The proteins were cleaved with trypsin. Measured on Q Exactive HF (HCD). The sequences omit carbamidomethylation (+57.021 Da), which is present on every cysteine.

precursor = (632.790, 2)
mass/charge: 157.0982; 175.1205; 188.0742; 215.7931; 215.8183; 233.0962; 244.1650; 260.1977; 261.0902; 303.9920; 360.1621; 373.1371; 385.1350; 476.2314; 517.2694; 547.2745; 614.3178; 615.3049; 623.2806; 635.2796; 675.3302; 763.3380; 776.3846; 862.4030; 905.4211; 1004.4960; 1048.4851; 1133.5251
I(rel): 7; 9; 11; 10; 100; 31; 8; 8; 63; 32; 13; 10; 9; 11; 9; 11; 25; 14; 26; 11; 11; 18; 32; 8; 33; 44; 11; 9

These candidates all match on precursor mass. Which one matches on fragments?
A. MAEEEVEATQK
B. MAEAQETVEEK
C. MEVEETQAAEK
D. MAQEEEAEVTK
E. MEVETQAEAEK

Final answer: E, MEVETQAEAEK. Count of matched b and y ions: 1 for A, 2 for B, 6 for C, 1 for D and 9 for E.

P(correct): 0.99
Peak assignments: 233.0962 a2; 261.0902 b2; 360.1621 b3; 476.2314 y4; 547.2745 y5; 675.3302 y6; 776.3846 y7; 905.4211 y8; 1004.4960 y9; 1133.5251 y10